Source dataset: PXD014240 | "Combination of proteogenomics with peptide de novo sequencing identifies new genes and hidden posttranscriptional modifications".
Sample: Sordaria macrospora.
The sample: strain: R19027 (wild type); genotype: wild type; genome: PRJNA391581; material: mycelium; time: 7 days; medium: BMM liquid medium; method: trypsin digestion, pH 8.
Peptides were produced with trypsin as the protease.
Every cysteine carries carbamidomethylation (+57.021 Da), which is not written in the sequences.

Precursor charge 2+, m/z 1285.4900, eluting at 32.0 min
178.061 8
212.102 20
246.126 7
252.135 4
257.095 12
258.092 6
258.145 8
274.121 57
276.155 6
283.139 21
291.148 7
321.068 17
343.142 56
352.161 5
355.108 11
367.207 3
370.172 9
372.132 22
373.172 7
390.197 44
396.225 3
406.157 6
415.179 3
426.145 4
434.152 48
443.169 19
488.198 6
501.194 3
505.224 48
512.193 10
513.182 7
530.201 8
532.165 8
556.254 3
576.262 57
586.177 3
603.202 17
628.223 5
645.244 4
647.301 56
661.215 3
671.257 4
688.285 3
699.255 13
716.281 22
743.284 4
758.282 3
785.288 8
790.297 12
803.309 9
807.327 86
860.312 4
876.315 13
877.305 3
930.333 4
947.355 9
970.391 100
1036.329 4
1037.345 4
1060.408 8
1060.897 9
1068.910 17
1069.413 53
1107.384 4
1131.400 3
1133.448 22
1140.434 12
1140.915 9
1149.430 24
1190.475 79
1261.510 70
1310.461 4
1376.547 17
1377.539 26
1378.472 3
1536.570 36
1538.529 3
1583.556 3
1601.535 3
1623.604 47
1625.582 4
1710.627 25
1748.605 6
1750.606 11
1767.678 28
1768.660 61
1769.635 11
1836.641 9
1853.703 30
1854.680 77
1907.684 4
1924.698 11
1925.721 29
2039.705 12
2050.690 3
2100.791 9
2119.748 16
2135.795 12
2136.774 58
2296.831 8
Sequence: ICCPNASGSSCDAGYYCAADNEK (99%)
PTMs: only the fixed ones
Molecular formula: C101H152N30O41S4
Calculated monoisotopic mass: 2568.9614 Da
Precursor error: +1.6 ppm
Explained intensity: 68%
Bond coverage: 19 of 22
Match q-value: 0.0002
Protein: Prp 4 CRoW domain-containing protein (SMACR_01663, A0A8S9A4M7)
Location: 94-116
Measured neutral mass: 2568.965 Da
Residues whose order the peaks leave open: I1-C2, P4-N5, E22-K23
Marked peaks: 212.10 (internal-PN), 246.13 (a(2)), 258.09 (internal-CP), 258.15 (y(2)-H2O), 274.12 (b(2)), 276.16 (y(2)), 283.14 (internal-PNA), 321.07 (internal-CC), 370.17 (internal-PNAS), 372.13 (internal-CPN), 373.17 (y(3)-NH3), 390.20 (y(3)), 406.16 (a(3)), 434.15 (b(3)), 443.17 (internal-CPNA), 488.20 (y(4)-NH3), 505.22 (y(4)), 532.17 (internal-CCPN), 576.26 (y(5)), 628.22 (b(5)-NH3), 645.24 (b(5)), 647.30 (y(6)), 688.29 (a(6)), 699.26 (b(6)-NH3), 716.28 (b(6)), 790.30 (y(7)-NH3), 803.31 (b(7)), 807.33 (y(7)), 930.33 (b(9)-NH3), 947.36 (b(9)), 970.39 (y(8)), 1060.41 (y(20)-NH3^2), 1068.91 (y(20)^2), 1133.45 (y(9)), 1190.48 (y(10)), 1261.51 (y(11)), 1376.55 (y(12)), 1377.54 (y(12) 13C), 1536.57 (y(13)), 1583.56 (b(15)-NH3), 1623.60 (y(14)), 1710.63 (y(15)), 1750.61 (y(16)-NH3), 1767.68 (y(16)), 1854.68 (y(17)), 1907.68 (y(18)-H2O), 1925.72 (y(18)), 2296.83 (y(21))